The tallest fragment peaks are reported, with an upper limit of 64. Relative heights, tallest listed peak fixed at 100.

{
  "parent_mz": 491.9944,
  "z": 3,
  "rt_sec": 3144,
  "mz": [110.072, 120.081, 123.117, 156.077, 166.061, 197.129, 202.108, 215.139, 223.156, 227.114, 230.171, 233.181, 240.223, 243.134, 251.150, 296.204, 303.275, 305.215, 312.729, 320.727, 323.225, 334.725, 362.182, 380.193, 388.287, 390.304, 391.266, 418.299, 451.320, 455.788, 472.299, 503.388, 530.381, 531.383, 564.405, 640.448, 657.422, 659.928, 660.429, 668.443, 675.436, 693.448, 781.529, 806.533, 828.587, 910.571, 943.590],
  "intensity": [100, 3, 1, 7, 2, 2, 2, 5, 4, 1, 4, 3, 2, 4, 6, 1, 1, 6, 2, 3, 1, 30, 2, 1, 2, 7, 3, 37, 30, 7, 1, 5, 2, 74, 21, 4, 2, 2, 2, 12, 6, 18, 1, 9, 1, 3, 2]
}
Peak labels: none made
Likeliest peptide: none found

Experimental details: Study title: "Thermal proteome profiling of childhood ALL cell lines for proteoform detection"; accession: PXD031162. Sample from Homo sapiens. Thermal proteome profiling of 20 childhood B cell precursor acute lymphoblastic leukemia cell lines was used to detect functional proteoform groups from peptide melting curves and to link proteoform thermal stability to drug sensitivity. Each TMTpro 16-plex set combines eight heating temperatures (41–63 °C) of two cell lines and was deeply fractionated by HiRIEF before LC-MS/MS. Experimental condition: material: cells; health: childhood B cell precursor acute lymphoblastic leukemia; extract: soluble protein after heat treatment; fraction: 55. Proteolytic enzyme: trypsin. The mass spectrometer used was Q Exactive HF, with HCD as the fragmentation method.